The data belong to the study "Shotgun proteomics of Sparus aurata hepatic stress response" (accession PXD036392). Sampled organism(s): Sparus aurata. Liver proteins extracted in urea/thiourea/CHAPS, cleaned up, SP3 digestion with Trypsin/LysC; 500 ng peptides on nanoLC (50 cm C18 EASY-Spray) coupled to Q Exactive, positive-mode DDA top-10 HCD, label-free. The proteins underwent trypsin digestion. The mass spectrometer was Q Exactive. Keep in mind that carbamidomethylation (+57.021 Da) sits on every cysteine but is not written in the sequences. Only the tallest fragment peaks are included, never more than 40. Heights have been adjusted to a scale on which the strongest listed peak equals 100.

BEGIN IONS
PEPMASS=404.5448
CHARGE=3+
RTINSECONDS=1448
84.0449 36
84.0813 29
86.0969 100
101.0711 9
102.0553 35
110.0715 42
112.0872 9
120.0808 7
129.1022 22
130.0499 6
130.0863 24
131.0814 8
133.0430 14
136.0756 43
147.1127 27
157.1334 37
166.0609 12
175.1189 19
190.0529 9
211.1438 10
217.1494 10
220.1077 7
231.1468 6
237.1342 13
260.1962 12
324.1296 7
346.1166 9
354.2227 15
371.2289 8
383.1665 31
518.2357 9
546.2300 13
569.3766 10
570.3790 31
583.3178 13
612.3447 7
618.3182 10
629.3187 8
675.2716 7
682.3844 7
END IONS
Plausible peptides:
#1 ALCGQVGHEIK (confidence 85%)
#2 none of these (confidence 15%)
Modified residues: only the fixed ones
Precursor error: -0.2 ppm
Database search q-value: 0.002
Protein match: 5'-3' exoribonuclease (XRN2, A0A671WZZ8)
Protein positions: 264-274
Organism: Sparus aurata
Neutral mass: 1210.613 Da
Stretches of unproven order: A1-Q5, G7-E9
Assignments: 86.10 [Imm-L/I], 110.07 [Imm-H], 157.13 [a2], 84.04 [Imm-E-H2O], 102.06 [Imm-E], 84.08 [Imm-K-NH3], 147.11 [y1], 130.09 [y1-NH3], 129.10 [y1-H2O], 133.04 [Imm-C(cam)], 583.32 [y5], 260.20 [y2], 101.07 [Imm-Q], 346.12 [internal CGQ], 371.23 [y3-H2O], 682.38 [y6], 324.13 [internal GHE]